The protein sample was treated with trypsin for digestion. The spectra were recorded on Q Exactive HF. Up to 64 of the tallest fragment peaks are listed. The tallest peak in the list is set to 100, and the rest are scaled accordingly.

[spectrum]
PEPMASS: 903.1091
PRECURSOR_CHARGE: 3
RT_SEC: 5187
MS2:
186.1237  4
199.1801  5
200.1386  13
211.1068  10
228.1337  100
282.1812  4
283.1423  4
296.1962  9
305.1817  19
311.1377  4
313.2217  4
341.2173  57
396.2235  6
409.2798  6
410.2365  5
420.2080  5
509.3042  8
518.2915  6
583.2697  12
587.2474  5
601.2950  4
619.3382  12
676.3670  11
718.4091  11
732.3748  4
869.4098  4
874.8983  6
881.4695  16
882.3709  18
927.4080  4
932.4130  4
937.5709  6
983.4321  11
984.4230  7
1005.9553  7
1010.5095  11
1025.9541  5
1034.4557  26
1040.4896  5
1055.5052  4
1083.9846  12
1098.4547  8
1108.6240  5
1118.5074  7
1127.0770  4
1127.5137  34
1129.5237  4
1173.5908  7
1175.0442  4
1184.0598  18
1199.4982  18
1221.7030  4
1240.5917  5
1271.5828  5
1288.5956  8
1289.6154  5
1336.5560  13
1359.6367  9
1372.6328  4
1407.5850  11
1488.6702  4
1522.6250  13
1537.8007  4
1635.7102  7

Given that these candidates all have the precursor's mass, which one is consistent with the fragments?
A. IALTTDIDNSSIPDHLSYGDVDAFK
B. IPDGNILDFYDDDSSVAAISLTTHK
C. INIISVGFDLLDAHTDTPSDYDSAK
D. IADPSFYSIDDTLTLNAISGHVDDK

Choice C (INIISVGFDLLDAHTDTPSDYDSAK).

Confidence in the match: 99%
Peak identities: 200.1386 (a2); 211.1068 (b2-17); 228.1337 (b2); 305.1817 (y3); 313.2217 (a3); 341.2173 (b3); 420.2080 (y4); 583.2697 (y5); 874.8983 (y16^2+); 882.3709 (y8); 932.4130 (y17^2+); 983.4321 (y9); 1005.9553 (y18^2+); 1025.9541 (y19-17^2+); 1034.4557 (y19^2+); 1083.9846 (y20^2+); 1098.4547 (y10); 1118.5074 (y21-18^2+); 1127.5137 (y21^2+); 1175.0442 (y22-18^2+); 1184.0598 (y22^2+); 1199.4982 (y11); 1240.5917 (y23^2+); 1288.5956 (y24-18^2+); 1336.5560 (y12); 1407.5850 (y13); 1522.6250 (y14); 1635.7102 (y15)